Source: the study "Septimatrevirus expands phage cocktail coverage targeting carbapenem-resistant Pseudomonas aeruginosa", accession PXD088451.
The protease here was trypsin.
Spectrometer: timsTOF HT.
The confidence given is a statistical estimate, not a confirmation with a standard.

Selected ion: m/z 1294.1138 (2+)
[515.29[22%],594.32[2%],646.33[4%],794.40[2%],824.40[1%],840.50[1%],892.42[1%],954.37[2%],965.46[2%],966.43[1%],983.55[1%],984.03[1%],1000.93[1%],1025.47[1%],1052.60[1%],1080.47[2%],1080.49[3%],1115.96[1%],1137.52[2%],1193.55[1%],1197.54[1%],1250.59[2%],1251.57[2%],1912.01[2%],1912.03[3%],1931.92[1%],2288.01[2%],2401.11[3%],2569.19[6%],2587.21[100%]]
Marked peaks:
- 515.29: y5
- 646.33: y6 +M
- 965.46: y9 +GDF
- 1080.47: y10 +N(deam)
- 1193.55: y11 +L
- 1250.59: y12 +G
- 2288.01: y21
- 2401.11: y22 +L
- 594.32: b5
- 1025.47: b9
- 892.42: b8-H2O
- 2587.21: parent
Leading candidate: VSLFFNDSDQLAGLN(deam)GDFMPGVSR (low)
Measured neutral mass: 2586.213 Da